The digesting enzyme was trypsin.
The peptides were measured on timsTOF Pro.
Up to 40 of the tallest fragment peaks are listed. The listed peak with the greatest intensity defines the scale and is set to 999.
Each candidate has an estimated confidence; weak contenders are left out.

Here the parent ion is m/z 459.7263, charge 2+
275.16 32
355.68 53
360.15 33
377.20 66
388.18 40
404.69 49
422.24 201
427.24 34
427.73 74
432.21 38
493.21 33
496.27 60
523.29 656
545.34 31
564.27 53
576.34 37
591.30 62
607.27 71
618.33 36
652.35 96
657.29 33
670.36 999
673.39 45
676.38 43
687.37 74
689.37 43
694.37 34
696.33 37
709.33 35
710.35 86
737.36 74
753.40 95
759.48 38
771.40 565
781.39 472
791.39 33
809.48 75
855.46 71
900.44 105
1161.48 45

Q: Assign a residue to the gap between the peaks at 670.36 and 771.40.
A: Observed difference: 101.04. Matching residue: threonine (T). Residue mass: 101.05.

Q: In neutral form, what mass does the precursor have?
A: Computed: 917.438 Da. Method: (m/z − 1.00728) × 2.

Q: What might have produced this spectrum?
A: M(+15.99)TFTFGAK [very high]

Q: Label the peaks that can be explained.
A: y7-H2O 2+ 377.20 | y4 422.24 | parent-CH4SO 2+ 427.73 | y5 523.29 | y6-H2O 652.35 | y6 670.36 | y7-H2O 753.40 | y7 771.40

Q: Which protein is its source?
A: Uncharacterized protein (AM587_10010046, A0A0W8DKE1), residues 99 to 106 (other genes whose proteins hold it: 8).

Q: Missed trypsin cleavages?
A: None.